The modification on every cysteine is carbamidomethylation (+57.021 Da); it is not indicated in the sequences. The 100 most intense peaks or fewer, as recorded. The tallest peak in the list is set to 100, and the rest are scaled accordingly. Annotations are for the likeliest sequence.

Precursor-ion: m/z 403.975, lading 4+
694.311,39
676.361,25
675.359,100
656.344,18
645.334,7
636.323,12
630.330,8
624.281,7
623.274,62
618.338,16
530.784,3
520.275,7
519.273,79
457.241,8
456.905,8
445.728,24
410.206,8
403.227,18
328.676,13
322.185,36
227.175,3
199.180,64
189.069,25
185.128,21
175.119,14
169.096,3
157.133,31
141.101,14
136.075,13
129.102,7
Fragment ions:
m/z 656.34: y5
m/z 328.68: y5^2
m/z 410.21: y6^2
m/z 445.73: y7^2
m/z 530.78: y9^2
m/z 645.33: y12^2
m/z 227.18: b2
m/z 129.10: y1-18
m/z 636.32: y12-18^2
m/z 199.18: a2
m/z 136.08: Imm-Y
Suggested sequence: LIPAGTGLAYHSERK (probable, 90%)
PTMs: none | Elemental formula: C72H117N21O21 | Bonds covered: 6 of 14 | Species: Pseudomonas putida | Precursor neutral mass: 1611.871 Da

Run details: This one is from Pseudomonas putida KT2440. Sample details: strain: PaW85 (KT2440 isogenic); material: whole cells; genotype: rluA deletion; medium: M9 glucose + casamino acids; time: mid-log phase. The digestion used trypsin. Spectrometer: LTQ Orbitrap XL.